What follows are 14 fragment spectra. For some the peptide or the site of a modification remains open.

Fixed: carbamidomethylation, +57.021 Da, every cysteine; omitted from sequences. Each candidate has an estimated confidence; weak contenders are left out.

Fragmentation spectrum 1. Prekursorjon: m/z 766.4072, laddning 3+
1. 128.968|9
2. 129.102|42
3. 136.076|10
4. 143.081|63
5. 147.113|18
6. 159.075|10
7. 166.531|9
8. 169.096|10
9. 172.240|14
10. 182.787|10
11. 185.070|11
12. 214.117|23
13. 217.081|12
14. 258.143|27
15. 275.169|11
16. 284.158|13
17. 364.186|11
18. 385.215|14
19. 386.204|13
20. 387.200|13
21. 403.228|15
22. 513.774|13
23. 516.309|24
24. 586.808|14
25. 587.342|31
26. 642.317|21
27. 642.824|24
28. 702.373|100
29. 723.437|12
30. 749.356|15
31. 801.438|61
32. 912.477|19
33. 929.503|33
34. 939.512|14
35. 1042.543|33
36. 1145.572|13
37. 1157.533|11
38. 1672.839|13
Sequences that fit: {"AAAPSVKPTLSESEQVDALQQK": 0.99}
Elemental formula: C98H165N27O36; Calculated mass: 2296.1911 Da; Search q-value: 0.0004
Identified fragments:
* 129.102 = y1-H2O+
* 143.081 = b2+
* 147.113 = y1+
* 169.096 = AP internal
* 214.117 = b3+
* 217.081 = SE internal
* 258.143 = y2-NH3+
* 275.169 = y2+
* 284.158 = PSV internal
* 385.215 = y3-H2O+
* 386.204 = y3-NH3+
* 403.228 = y3+
* 516.309 = y4+
* 587.342 = y5+
* 702.373 = y6+
* 801.438 = y7+
* 912.477 = y8-NH3+
* 929.503 = y8+
* 1042.543 = y19++
* 1145.572 = y10+
* 1672.839 = y15+

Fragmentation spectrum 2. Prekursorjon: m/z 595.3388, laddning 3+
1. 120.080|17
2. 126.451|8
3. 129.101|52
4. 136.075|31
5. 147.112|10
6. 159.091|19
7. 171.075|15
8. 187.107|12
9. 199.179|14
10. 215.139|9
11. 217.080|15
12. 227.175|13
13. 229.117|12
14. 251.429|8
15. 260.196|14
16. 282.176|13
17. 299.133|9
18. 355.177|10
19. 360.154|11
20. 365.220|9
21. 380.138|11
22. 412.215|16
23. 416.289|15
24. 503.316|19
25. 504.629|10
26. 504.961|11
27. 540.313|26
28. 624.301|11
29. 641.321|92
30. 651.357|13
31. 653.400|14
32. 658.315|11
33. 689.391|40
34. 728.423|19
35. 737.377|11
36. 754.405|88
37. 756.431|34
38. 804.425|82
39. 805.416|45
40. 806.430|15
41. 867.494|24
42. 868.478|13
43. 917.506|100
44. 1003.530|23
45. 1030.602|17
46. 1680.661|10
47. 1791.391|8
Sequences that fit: {"DVKPSNILLDWSGVIK": 0.99}
Elemental formula: C82H134N20O24; Calculated mass: 1782.9880 Da; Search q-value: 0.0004
Identified fragments:
* 129.101 = y1-H2O+
* 147.112 = y1+
* 159.091 = W immonium
* 187.107 = a2+
* 199.179 = IL-CO internal
* 227.175 = IL internal
* 229.117 = LD internal
* 260.196 = y2+
* 299.133 = PSN internal
* 412.215 = PSNI internal
* 416.289 = y4+
* 503.316 = y5+
* 624.301 = b6-NH3+
* 641.321 = b6+
* 689.391 = y6+
* 737.377 = b7-NH3+
* 754.405 = b7+
* 804.425 = y7+
* 867.494 = b8+
* 917.506 = y8+
* 1030.602 = y9+

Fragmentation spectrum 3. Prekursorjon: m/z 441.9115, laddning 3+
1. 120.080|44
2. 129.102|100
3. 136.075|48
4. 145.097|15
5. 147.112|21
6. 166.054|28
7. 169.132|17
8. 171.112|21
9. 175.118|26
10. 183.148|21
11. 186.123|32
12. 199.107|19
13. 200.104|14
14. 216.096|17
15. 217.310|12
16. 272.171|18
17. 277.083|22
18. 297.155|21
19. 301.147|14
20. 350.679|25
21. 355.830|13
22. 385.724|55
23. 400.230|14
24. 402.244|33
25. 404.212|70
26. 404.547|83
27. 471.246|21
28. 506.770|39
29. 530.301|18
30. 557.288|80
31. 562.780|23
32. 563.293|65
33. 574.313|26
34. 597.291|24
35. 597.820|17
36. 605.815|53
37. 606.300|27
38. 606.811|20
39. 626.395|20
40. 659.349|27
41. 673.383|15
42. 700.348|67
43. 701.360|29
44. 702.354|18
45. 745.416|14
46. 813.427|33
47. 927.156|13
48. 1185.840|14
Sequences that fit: {"LPTAQIHYQPR": 0.99}
Elemental formula: C60H94N18O16; Calculated mass: 1322.7095 Da; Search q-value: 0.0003
Identified fragments:
* 136.075 = Y immonium
* 175.118 = y1+
* 183.148 = a2+
* 272.171 = y2+
* 301.147 = TAQ internal
* 350.679 = y5++
* 400.230 = y3+
* 404.212 = y10+++
* 404.547 = y10+++ isotope
* 471.246 = y7++
* 506.770 = y8++
* 557.288 = y9++
* 563.293 = y4+
* 605.815 = y10++
* 700.348 = y5+
* 813.427 = y6+

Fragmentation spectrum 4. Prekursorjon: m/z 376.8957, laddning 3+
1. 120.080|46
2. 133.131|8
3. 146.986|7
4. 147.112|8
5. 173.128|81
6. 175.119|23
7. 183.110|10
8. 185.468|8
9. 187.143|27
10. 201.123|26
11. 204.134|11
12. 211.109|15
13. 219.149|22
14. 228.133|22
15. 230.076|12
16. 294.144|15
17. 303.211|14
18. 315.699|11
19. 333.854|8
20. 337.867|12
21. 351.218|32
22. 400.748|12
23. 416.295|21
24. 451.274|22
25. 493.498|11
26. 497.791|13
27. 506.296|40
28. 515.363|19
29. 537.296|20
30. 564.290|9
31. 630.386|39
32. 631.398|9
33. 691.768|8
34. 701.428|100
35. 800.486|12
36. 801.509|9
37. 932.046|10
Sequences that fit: {"VQTVADVLKR": 0.99}
Elemental formula: C49H89N15O15; Calculated mass: 1127.6663 Da; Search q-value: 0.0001
Identified fragments:
* 173.128 = TV-CO internal
* 175.119 = y1+
* 183.110 = TV-H2O internal
* 201.123 = TV internal
* 211.109 = b2-NH3+
* 228.133 = b2+
* 303.211 = y2+
* 315.699 = y5++
* 351.218 = y6++
* 400.748 = y7++
* 416.295 = y3+
* 451.274 = y8++
* 506.296 = y9-H2O++
* 515.363 = y4+
* 630.386 = y5+
* 701.428 = y6+
* 800.486 = y7+

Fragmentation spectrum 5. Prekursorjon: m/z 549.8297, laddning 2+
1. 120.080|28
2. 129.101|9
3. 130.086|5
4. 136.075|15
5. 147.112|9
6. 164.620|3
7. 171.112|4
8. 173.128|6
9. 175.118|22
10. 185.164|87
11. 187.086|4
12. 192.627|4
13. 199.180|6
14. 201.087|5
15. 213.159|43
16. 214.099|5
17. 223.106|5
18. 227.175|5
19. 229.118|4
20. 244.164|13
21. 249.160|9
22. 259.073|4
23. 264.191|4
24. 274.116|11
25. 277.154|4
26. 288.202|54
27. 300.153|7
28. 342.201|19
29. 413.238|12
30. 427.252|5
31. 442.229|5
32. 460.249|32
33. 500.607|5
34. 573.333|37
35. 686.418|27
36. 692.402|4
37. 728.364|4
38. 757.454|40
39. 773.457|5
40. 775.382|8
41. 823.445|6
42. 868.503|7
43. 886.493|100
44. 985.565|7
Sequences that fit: {"LVEALLGDLR": 0.99}
Elemental formula: C49H87N13O15; Calculated mass: 1097.6445 Da; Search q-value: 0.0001
Identified fragments:
* 171.112 = LG internal
* 175.118 = y1+
* 185.164 = a2+
* 199.180 = LL-CO internal
* 201.087 = EA internal
* 213.159 = b2+
* 227.175 = LL internal
* 229.118 = VE internal
* 288.202 = y2+
* 300.153 = VEA internal
* 342.201 = b3+
* 413.238 = b4+
* 427.252 = EALL internal
* 460.249 = y4+
* 573.333 = y5+
* 686.418 = y6+
* 757.454 = y7+
* 886.493 = y8+
* 985.565 = y9+

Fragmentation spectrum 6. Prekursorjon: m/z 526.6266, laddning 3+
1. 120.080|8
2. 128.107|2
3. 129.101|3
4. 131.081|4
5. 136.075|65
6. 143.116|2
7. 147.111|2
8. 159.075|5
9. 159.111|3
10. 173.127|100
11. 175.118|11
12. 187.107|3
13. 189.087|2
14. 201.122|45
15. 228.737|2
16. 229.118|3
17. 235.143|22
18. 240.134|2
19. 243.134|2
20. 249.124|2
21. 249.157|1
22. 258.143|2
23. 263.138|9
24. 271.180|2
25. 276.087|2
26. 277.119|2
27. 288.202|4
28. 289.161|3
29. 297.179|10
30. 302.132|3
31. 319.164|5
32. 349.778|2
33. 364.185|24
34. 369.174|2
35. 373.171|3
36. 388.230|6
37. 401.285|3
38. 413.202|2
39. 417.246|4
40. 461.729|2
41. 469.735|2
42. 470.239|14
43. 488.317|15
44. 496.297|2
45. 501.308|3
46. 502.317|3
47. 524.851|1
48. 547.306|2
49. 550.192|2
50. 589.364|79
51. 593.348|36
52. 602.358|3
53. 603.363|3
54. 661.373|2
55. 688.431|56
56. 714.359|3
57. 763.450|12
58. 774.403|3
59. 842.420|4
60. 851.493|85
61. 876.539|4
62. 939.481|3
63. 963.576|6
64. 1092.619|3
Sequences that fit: {"ASVDIESLGIPAHLR": 0.99}
Elemental formula: C69H116N20O22; Calculated mass: 1576.8573 Da; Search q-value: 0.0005
Identified fragments:
* 131.081 = a2+
* 159.075 = b2+
* 175.118 = y1+
* 240.134 = b3-H2O+
* 258.143 = b3+
* 271.180 = y2-NH3+
* 288.202 = y2+
* 297.179 = y5++
* 373.171 = b4+
* 496.297 = y4+
* 593.348 = y5+
* 763.450 = y7+
* 876.539 = y8+
* 963.576 = y9+
* 1092.619 = y10+

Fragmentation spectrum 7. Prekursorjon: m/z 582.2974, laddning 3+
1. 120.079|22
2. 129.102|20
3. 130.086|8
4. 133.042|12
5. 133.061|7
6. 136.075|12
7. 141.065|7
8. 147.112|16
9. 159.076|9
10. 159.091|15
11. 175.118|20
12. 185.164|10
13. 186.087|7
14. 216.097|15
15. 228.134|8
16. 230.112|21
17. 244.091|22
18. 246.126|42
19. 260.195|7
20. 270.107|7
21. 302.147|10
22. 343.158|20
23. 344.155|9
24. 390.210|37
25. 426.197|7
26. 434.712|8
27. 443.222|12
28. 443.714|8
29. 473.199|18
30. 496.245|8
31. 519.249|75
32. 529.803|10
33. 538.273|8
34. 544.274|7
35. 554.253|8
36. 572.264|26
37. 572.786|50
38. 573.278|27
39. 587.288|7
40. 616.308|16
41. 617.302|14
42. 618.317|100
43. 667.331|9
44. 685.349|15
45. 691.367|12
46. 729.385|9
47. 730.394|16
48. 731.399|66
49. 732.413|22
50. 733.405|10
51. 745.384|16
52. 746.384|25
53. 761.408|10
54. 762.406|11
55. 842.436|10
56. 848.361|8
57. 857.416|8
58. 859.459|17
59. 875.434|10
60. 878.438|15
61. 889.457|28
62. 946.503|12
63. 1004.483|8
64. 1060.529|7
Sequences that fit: {"TQNEVLNSQLVESQR": 0.99}
Elemental formula: C71H121N23O28; Calculated mass: 1743.8751 Da; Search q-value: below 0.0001
Identified fragments:
* 175.118 = y1+
* 216.097 = SQ internal
* 228.134 = LN internal
* 230.112 = b2+
* 244.091 = NE internal
* 343.158 = NEV internal
* 344.155 = b3+
* 390.210 = y3+
* 443.222 = LNSQ internal
* 473.199 = b4+
* 519.249 = y4+
* 554.253 = b5-H2O+
* 572.264 = b5+
* 618.317 = y5+
* 667.331 = b6-H2O+
* 685.349 = b6+
* 731.399 = y6+
* 842.436 = y7-NH3+
* 859.459 = y7+
* 1060.529 = y9+

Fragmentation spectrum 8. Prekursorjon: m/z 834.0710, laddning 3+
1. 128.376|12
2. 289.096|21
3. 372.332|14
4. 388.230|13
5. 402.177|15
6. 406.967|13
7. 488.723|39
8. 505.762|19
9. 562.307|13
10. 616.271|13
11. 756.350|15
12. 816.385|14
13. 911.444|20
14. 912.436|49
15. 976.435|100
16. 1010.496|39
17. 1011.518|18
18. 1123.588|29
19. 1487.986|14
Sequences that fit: {"TQLCHSLAVLCQLPIDM[+15.9949]GGGEGK": 0.60}
Identified fragments:
* 289.096 = CQ internal
* 402.177 = QLC internal
* 488.723 = y10++
* 505.762 = b9++
* 562.307 = b10++
* 911.444 = b8+
* 912.436 = y10-CH4SO+
* 976.435 = y10+
* 1010.496 = b9+
* 1123.588 = b10+

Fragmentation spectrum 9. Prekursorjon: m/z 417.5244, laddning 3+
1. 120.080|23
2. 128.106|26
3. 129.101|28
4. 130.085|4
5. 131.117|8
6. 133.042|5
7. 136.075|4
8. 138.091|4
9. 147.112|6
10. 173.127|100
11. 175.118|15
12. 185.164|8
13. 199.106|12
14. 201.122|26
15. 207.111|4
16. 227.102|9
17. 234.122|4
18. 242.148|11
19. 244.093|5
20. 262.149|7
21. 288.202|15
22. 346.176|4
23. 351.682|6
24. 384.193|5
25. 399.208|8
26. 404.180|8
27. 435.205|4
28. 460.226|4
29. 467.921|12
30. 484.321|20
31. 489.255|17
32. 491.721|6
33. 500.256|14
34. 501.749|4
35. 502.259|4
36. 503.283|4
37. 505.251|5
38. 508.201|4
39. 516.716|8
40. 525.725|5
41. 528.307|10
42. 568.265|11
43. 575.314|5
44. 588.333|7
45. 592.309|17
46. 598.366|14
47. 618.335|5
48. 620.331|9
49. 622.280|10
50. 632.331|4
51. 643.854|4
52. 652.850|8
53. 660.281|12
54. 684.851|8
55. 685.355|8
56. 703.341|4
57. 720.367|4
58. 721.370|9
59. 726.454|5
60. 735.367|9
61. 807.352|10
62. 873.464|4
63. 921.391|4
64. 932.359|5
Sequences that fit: {"TVENFCTHSR": 0.99}
Elemental formula: C51H79N17O18S; Calculated mass: 1249.5510 Da; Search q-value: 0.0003
Identified fragments:
* 120.080 = F immonium
* 133.042 = C(cam) immonium
* 173.127 = a2+
* 175.118 = y1+
* 201.122 = b2+
* 262.149 = y2+
* 399.208 = y3+
* 404.180 = y6++
* 500.256 = y4+
* 516.716 = y8-H2O++
* 525.725 = y8++
* 660.281 = y5+
* 807.352 = y6+
* 921.391 = y7+

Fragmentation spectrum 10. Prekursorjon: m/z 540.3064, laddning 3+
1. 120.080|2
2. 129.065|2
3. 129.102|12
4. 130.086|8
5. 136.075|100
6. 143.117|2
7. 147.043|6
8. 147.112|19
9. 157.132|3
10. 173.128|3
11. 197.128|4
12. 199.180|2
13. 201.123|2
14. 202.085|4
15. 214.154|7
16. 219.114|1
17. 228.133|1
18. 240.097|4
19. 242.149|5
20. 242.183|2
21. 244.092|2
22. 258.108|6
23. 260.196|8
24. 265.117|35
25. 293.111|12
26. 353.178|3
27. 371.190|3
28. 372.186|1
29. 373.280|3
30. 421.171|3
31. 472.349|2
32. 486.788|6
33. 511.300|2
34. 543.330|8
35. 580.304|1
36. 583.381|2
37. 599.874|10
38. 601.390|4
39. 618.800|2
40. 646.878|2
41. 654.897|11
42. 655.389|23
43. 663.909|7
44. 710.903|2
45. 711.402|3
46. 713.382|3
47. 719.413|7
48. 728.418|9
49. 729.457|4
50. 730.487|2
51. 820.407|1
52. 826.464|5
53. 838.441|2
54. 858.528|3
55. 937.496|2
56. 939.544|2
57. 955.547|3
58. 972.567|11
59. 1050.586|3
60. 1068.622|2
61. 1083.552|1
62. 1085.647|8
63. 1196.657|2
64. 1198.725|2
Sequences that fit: {"YEQLLNEKEVLLK": 0.99}
Elemental formula: C74H123N17O23; Calculated mass: 1617.8978 Da; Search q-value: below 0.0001
Identified fragments:
* 129.102 = y1-H2O+
* 130.086 = y1-NH3+
* 136.075 = Y immonium
* 147.112 = y1+
* 214.154 = QL-CO internal
* 228.133 = LN internal
* 240.097 = EQ-H2O internal
* 242.149 = QL internal
* 242.183 = y2-H2O+
* 244.092 = NE internal
* 258.108 = EQ internal
* 260.196 = y2+
* 265.117 = a2+
* 293.111 = b2+
* 353.178 = EQL-H2O internal
* 371.190 = EQL internal
* 372.186 = NEK internal
* 373.280 = y3+
* 421.171 = b3+
* 472.349 = y4+
* 486.788 = y8++
* 543.330 = y9++
* 583.381 = y5-H2O+
* 599.874 = y10++
* 601.390 = y5+
* 654.897 = y11-H2O++
* 655.389 = y11-NH3++
* 663.909 = y11++
* 719.413 = y12-H2O++
* 728.418 = y12++
* 858.528 = y7+
* 955.547 = y8-NH3+
* 972.567 = y8+
* 1068.622 = y9-NH3+
* 1085.647 = y9+
* 1198.725 = y10+

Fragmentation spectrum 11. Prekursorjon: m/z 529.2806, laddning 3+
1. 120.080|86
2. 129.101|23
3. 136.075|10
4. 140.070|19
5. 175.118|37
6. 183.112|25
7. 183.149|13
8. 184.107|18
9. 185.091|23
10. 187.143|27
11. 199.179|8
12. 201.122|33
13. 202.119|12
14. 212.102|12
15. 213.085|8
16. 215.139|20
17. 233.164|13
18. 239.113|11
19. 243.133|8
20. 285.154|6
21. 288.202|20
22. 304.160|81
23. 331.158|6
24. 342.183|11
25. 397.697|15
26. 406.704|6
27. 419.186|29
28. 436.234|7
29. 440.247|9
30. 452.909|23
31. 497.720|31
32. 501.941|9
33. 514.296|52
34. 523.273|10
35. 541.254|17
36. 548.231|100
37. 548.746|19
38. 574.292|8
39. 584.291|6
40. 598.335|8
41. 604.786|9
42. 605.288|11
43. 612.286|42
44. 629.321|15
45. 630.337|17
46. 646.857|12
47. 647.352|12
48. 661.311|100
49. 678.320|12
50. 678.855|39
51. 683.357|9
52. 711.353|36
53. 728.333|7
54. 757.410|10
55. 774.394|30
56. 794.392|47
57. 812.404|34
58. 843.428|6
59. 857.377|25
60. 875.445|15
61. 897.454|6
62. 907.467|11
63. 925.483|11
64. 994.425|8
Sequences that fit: {"QTPLEM[+15.9949]LKDPELR": 0.99}
Elemental formula: C68H116N18O23S; Calculated mass: 1584.8181 Da; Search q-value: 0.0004
Identified fragments:
* 175.118 = y1+
* 202.119 = a2+
* 212.102 = b2-H2O+
* 213.085 = b2-NH3+
* 288.202 = y2+
* 440.247 = b4+
* 452.909 = y11+++
* 514.296 = y4+
* 523.273 = prec-H2O+++
* 598.335 = y10-CH4SO++
* 629.321 = y5+
* 630.337 = y10++
* 646.857 = y11-CH4SO++
* 678.855 = y11++
* 757.410 = y6+

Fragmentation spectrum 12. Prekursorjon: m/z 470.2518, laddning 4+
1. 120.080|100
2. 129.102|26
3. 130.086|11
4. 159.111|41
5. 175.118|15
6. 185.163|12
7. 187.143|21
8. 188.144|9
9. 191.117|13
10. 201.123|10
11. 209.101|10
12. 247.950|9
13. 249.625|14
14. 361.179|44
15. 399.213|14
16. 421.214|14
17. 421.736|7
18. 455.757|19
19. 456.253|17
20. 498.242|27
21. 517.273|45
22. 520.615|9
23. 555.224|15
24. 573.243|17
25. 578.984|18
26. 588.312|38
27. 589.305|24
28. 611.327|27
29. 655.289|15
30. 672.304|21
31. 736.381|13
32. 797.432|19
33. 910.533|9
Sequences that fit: {"GSSSHGDKLVLSVLHGER": 0.90}
Elemental formula: C79H132N26O27; Calculated mass: 1876.9755 Da; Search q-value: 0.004
Identified fragments:
* 175.118 = y1+
* 249.625 = y4++
* 361.179 = y3+
* 399.213 = y7++
* 455.757 = y8++
* 498.242 = y4+
* 611.327 = y5+
* 797.432 = y7+

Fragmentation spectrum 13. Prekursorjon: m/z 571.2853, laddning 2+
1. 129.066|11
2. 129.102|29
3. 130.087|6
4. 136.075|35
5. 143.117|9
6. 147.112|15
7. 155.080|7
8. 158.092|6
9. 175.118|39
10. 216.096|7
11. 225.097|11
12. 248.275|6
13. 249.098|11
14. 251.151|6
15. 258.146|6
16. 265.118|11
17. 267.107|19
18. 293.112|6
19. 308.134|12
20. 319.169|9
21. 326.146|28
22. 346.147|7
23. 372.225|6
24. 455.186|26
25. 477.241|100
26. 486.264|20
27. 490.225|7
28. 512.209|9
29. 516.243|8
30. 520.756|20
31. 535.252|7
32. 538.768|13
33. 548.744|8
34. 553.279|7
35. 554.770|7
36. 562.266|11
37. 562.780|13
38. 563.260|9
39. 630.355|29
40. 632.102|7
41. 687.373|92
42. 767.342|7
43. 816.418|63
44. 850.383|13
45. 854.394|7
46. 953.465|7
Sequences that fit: {"TSHEGPASSIR": 0.99}
Elemental formula: C46H76N16O18; Calculated mass: 1140.5523 Da; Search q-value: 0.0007
Identified fragments:
* 155.080 = GP internal
* 158.092 = y1-NH3+
* 175.118 = y1+
* 225.097 = SH internal
* 249.098 = HE-H2O internal
* 258.146 = y5-H2O++
* 267.107 = HE internal
* 308.134 = b3-H2O+
* 326.146 = b3+
* 455.186 = b4+
* 477.241 = y9++
* 512.209 = b5+
* 520.756 = y10++
* 630.355 = y6+
* 687.373 = y7+
* 767.342 = b8+
* 816.418 = y8+
* 953.465 = y9+

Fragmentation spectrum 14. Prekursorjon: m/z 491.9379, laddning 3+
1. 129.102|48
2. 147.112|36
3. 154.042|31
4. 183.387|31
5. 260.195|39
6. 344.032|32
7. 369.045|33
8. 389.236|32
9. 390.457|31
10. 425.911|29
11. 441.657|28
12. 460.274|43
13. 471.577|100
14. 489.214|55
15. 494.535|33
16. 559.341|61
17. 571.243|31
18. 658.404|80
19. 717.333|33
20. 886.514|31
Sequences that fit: {"GVM[+15.9949]NAVEVVVAELK": 0.99}
Elemental formula: C64H112N16O21S; Calculated mass: 1472.7909 Da; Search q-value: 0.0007
Identified fragments:
* 129.102 = a2+
* 147.112 = y1+
* 260.195 = y2+
* 389.236 = y3+
* 460.274 = y4+
* 489.214 = b5+
* 559.341 = y5+
* 571.243 = b6-NH3+
* 658.404 = y6+
* 886.514 = y8+

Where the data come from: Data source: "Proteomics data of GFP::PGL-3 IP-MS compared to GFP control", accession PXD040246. Organism of origin: Caenorhabditis elegans. Experimental condition: material: embryos; treatment: heat stress (26 °C); extract: GFP-Trap immunoprecipitation. Enzyme: trypsin. Fragmentation was carried out by HCD, with Orbitrap Exploris 480 as the instrument.